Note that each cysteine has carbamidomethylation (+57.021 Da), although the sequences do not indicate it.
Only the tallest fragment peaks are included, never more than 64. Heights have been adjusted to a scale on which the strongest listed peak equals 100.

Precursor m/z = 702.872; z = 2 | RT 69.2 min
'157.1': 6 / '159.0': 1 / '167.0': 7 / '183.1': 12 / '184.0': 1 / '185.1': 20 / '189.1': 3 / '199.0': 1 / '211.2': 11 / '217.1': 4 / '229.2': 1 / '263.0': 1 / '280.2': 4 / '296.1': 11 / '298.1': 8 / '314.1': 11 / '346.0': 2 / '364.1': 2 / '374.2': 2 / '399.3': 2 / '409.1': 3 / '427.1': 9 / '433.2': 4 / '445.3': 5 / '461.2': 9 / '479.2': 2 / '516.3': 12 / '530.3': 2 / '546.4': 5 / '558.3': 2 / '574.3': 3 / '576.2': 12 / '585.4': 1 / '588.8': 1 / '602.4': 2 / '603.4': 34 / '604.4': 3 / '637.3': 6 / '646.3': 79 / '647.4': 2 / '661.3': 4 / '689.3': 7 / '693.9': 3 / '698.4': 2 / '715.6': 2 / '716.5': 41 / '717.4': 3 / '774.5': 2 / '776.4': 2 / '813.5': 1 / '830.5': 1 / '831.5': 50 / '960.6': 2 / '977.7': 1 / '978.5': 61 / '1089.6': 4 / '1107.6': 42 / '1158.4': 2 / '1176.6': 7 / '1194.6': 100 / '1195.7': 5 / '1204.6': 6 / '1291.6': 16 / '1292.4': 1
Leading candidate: LPSEFDLSAFLR[Label:13C(6)15N(4)], 0.99
PTMs: a heavy SILAC label on R12
Chemical formula: C59[13C]6H99N11[15N]4O19
Matched intensity: 82%
Bond coverage: 10 of 11
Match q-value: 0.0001
Source protein: Beta-galactosidase (lacZ, P00722)
Position in protein: 168-179
Precursor neutral mass: 1403.729 Da
Fragment annotation:
y1 185.1
y3 445.3
y4 516.3
y5 603.4
y6 716.5
y7 831.5
y8 978.5
y9 1107.6
y10 1194.6
y11 1291.6
y11(2+) 646.3
b2 211.2
b4 427.1
b5 574.3
b6 689.3
y1-H2O 167.0
y6-H2O 698.4
y10-H2O 1176.6
y11-H2O(2+) 637.3
b4-H2O 409.1
a2 183.1
a5 546.4
a6 661.3
a7 774.5
precursor-H2O(2+) 693.9
y5 isotope 604.4
y6 isotope 717.4
y10 isotope 1195.7

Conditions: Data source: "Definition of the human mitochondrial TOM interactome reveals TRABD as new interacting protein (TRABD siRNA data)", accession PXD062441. The sample was prepared from Homo sapiens. Sample conditions: strain: HEK293 Flp-In T-REx; material: whole cell lysate; medium: SILAC DMEM high glucose with 10% dialyzed FBS; time: 72 h after siRNA transfection; silac mix: TRABD siRNA versus non-targeting siRNA. Enzyme: trypsin. Instrument and fragmentation method: Orbitrap Ascend, HCD. Expect fragment mass errors of up to 0.5 m/z.